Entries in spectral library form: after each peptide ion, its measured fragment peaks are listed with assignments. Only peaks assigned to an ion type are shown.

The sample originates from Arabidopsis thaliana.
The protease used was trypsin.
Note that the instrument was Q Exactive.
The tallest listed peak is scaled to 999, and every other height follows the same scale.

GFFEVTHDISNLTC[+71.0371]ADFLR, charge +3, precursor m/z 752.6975
453.211	66	a4
467.228	37	internal EVTH
481.212	47	b4
550.302	147	y4
621.337	324	y5
653.323	18	y11-H2O^2
681.332	37	b6
778.349	55	y6-NH3
795.384	880	y6
818.382	39	b7
830.401	64	y14-NH3^2
838.905	41	y14^2
878.415	76	y7-H2O
879.939	31	y15-NH3^2
896.430	999	y7
933.413	264	b8
944.464	43	y16-NH3^2
952.958	44	y16^2
991.501	21	y8-H2O
1009.511	178	y8
1017.984	43	y17-NH3^2
1018.499	101	a9
1026.494	104	y17^2
1046.493	236	b9
1105.550	52	y9-H2O
1115.516	176	b10-H2O
1123.560	109	y9
1133.532	213	b10
1193.565	77	y10-NH3
1210.588	201	y10
1219.575	49	a11
1229.564	186	b11-H2O
1247.569	555	b11
1323.676	51	y11
1360.665	183	b12
1438.690	109	y12
1443.693	64	b13-H2O
How sure: probable